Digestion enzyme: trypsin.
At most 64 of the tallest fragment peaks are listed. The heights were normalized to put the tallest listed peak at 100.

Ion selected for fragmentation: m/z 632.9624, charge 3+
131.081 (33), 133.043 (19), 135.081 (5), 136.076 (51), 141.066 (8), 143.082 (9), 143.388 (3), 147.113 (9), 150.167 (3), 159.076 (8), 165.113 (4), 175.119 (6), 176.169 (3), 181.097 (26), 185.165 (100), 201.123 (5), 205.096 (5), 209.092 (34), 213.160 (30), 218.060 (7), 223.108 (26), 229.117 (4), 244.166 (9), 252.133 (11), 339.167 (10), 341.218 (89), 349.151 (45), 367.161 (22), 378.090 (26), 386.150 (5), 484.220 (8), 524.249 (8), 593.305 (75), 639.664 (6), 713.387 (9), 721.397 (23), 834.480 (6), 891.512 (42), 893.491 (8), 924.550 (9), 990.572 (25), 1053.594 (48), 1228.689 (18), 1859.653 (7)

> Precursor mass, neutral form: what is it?
First m/z − 1.00728, then × 3: 1895.865 Da.

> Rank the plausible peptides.
[-17.0265]-QPASYC[+57.0215]GC[+57.0215]VGLKPTYGR 99%

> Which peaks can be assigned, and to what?
y1 +R at 175.119, y5 at 593.305, y6 +K at 721.397, y7 +L at 834.480, y8 +G at 891.512, y9 +V at 990.572, b2 +[-17.0265]-QP at 209.092, b4 +AS at 367.161, b4-H2O at 349.151, a2 at 181.097, a3 at 252.133, a4 at 339.167, internal-AS-CO at 131.081, internal-AS-H2O at 141.066, internal-AS at 159.076, internal-C[+57.0215]G at 218.060, internal-C[+57.0215]GC[+57.0215] at 378.090, imm C(cam) at 133.043, imm Y at 136.076

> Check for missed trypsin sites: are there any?
No, none.

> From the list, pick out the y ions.
y1, y5, y6, y7, y8 and y9.